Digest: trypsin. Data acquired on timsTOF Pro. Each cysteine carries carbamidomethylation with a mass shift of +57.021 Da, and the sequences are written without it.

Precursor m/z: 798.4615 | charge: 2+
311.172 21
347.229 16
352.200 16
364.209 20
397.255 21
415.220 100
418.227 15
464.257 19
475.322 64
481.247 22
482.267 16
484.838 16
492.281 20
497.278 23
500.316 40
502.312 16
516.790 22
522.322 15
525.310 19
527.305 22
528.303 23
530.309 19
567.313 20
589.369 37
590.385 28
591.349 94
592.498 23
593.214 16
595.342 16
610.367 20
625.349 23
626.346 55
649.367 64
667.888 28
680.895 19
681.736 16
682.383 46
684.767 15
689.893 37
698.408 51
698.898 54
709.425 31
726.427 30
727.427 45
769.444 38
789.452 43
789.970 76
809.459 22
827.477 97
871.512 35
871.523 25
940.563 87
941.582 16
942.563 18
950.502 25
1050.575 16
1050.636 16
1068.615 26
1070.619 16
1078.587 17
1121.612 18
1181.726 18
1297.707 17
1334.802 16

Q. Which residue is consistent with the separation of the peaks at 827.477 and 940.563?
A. The gap amounts to 113.086; the matching residue is leucine or isoleucine (L/I) at residue mass 113.084.

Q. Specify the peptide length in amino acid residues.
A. A total of 14 residues.

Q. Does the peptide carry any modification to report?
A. The answer is no.

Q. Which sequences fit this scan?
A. SLVDLQLTHNKISK
Match confidence: 99%

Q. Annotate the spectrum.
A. y3 347.229; internal-LTH 352.200; b4 415.220; y4 475.322; b5 528.303; y5 589.369; y10++ 591.349; b11++ 625.349; y12-NH3++ 689.893; y12++ 698.408; y6 726.427; b7 769.444; precursor-H2O++ 789.452; y7-H2O 809.459; y7 827.477; y8 940.563; y9 1068.615; b10 1121.612

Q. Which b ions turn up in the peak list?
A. b4, b5, b7, b10 and b11.